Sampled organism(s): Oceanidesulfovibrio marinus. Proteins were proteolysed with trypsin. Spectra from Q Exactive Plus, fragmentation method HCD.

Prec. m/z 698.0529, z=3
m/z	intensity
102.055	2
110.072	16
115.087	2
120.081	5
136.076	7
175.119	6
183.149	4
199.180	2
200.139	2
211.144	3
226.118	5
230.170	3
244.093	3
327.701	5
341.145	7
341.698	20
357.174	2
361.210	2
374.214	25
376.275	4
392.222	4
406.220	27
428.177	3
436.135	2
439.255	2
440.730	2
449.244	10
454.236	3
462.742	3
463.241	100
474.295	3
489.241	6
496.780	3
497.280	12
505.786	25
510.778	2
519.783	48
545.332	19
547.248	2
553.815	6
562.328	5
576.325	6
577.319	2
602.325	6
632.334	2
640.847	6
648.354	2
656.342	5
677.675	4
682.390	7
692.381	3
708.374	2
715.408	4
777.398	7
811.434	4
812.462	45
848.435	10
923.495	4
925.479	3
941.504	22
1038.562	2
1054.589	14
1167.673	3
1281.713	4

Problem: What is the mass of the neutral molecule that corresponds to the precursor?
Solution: 2091.137 Da, where the mass equals 3 times (m/z − 1.00728).

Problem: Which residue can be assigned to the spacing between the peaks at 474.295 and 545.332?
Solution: Measured gap 71.037 versus residue mass 71.037: a match to alanine (A).

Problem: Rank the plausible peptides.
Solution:
#1 (+229.16)-MLAHENLIEPLLDAGAR, 99%

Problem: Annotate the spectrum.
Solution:
175.119,y1
374.214,y4
489.241,y5
602.325,y6
715.408,y7
812.462,y8
941.504,y9
1054.589,y10
1167.673,y11
1281.713,y12
361.210,b1
474.295,b2
545.332,b3
682.390,b4
341.698,b4++
811.434,b5
406.220,b5++
925.479,b6
463.241,b6++
1038.562,b7
519.783,b7++
576.325,b8++
640.847,b9++
923.495,y9-H2O
462.742,y9-NH3++
454.236,b6-H2O++
510.778,b7-H2O++
632.334,b9-NH3++
692.381,p-NH3+++
183.149,internal PL-CO
211.144,internal PL
244.093,internal EN
357.174,internal ENL
439.255,internal PLLD
102.055,imm E
110.072,imm H
230.170,cleaved tag

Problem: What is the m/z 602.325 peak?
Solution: You are looking at y6 at m/z 602.325, which corresponds to the last 6 residues (LDAGAR), charge 1+.

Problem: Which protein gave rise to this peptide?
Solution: Aconitate hydratase A (E8L03_09675, A0ABX6NHU3), residues 337 to 353; number of other genes with the same peptide: 1.

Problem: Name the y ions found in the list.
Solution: y1, y4, y5, y6, y7, y8, y9, y10, y11 and y12.